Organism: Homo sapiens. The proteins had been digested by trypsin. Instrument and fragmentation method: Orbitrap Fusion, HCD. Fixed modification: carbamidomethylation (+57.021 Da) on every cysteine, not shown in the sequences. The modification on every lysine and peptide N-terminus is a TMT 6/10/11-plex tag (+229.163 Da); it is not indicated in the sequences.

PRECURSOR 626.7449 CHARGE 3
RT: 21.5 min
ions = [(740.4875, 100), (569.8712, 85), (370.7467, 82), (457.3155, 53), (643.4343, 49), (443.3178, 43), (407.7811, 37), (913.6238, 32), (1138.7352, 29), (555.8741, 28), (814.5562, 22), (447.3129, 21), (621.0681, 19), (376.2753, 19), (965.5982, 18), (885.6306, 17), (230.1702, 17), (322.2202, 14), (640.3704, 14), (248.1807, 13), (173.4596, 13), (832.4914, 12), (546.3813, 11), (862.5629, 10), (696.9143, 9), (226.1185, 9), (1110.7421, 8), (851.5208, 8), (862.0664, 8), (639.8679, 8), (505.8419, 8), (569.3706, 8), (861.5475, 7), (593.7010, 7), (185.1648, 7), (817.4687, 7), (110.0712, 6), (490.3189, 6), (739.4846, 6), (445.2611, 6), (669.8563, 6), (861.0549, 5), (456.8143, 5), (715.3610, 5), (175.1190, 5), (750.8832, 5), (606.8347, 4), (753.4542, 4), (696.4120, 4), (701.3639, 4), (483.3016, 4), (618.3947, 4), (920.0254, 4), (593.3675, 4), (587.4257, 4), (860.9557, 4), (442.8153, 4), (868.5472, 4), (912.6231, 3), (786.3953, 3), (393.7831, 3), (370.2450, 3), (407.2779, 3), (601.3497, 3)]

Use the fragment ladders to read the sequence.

Precursor neutral mass is 1877.213 Da (m/z 626.7449, charge state 3+).

y ladder, starting at 19.018 for water plus a proton, read from the C-terminus:
y1 376.2753: +357.2575 = K(+229.16)
y2 447.3129: +71.0376 = A
y3 546.3813: +99.0684 = V
y4 643.4343: +97.0530 = P
y5 740.4875: +97.0532 = P
y6 868.5472: +128.0597 = Q
y7 965.5982: +97.0510 = P
Beyond the last y ion, up to the whole peptide (MH+): 912.62 = residues left unassigned

With a proton (1.007) as the starting point, the b ladder from the N-terminus reads:
b1 587.4257: +586.4184 = K(+229.16) with the terminal +229.16
b3 814.5562: +227.1305 = a gap that could be A + R, or L/I + N, or Q + V
b4 913.6238: +99.0676 = V
b6 1138.7352: +225.1114 = a gap that could be P + Q

Reading, N- to C-terminus: K<gap 227.1305>VPQPPVAK (unresolved stretches are given as masses).

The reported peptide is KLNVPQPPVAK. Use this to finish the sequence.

227.1305: LN, 227.127 by calculation
The peptide's calculated mass is 1877.207 Da.

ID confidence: near certain, 99%
Annotated peaks: 226.1185 = internal-PQ, 230.1702 = whole tag, 322.2202 = y4++, 370.7467 = y5++, 376.2753 = y1+, 407.7811 = b3++, 447.3129 = y2+, 457.3155 = b4++, 483.3016 = y7++, 505.8419 = b5++, 546.3813 = y3+, 569.8712 = b6++, 587.4257 = b1+, 618.3947 = b7++, 621.0681 = precursor-NH3+++, 643.4343 = y4+, 740.4875 = y5+, 814.5562 = b3+, 851.5208 = y6-NH3+, 868.5472 = y6+, 885.6306 = a4+, 913.6238 = b4+, 965.5982 = y7+, 1110.7421 = a6+, 1138.7352 = b6+